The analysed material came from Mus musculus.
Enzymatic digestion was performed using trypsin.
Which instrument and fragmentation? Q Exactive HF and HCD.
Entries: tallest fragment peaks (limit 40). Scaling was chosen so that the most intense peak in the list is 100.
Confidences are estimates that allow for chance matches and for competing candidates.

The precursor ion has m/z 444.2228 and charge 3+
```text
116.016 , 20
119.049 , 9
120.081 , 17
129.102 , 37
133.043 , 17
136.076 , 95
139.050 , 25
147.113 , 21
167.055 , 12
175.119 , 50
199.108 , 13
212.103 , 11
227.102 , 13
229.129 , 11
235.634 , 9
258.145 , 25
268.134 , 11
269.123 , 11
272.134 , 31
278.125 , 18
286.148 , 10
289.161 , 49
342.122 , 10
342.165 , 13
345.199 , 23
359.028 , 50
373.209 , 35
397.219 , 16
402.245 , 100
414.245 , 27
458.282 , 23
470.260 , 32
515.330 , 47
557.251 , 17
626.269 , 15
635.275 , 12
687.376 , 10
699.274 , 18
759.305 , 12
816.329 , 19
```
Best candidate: KGPGGC(+57.02)SD(+57.02)LLNR - 90%
Elemental formula: C53H91N19O19S; Precursor error: +0.5 ppm; Cleavages seen: 7 of 11; Species: Mus musculus
Matched peaks:
mz,ion
175.119,y1
289.161,y2
402.245,y3
515.330,y4
687.376,y5
397.219,b5
557.251,b6
816.329,b8
272.134,y2-17
626.269,b7-18
212.103,GPG internal
269.123,GPGG internal
133.043,immonium C(cam)